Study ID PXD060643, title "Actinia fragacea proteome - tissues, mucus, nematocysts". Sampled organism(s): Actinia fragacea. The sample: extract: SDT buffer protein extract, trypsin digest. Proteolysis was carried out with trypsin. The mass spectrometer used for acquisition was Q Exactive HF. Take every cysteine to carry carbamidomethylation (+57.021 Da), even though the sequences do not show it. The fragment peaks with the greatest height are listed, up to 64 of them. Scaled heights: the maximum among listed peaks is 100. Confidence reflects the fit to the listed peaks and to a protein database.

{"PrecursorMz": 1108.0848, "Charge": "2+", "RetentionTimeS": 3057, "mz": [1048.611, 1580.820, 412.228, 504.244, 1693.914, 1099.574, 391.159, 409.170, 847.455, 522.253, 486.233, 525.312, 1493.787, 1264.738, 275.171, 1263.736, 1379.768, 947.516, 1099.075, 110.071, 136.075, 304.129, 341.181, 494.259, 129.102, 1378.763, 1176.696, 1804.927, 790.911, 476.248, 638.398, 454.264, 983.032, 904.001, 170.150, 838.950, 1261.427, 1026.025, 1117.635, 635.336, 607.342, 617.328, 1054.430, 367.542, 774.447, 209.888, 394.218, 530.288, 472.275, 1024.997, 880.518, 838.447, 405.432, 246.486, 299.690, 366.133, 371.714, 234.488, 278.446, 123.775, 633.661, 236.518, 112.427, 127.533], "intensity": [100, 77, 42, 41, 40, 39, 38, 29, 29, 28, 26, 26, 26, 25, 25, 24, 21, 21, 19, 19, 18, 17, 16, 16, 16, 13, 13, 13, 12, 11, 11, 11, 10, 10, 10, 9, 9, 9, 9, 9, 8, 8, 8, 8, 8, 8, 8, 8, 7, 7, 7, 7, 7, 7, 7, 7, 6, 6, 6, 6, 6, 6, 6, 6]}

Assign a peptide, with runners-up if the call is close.
YSASIISDDSKPAELLLHGAK
Posterior probability: 99%

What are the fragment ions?
immonium H = 110.071, y(1)-H2O = 129.102, immonium Y = 136.075, y(3) = 275.171, b(3)-H2O = 304.129, b(4)-H2O = 391.159, y(4)-H2O = 394.218, b(4) = 409.170, y(4) = 412.228, a(5) = 494.259, b(5)-H2O = 504.244, b(5) = 522.253, y(5) = 525.312, a(6) = 607.342, b(6)-H2O = 617.328, b(6) = 635.336, y(6) = 638.398, y(15)^2 = 790.911, y(16)-H2O^2 = 838.447, y(16)-NH3^2 = 838.950, y(16)^2 = 847.455, y(8) = 880.518, y(17)^2 = 904.001, y(18)^2 = 947.516, y(19)^2 = 983.032, b(20)-H2O^2 = 1026.025, y(10) = 1048.611, precursor-H2O^2 = 1099.075, precursor-NH3^2 = 1099.574, y(11) = 1176.696, y(12) = 1263.736, y(12) M+1 = 1264.738, y(13) = 1378.763, y(13) M+1 = 1379.768, y(14) = 1493.787, y(15) = 1580.820, y(16) = 1693.914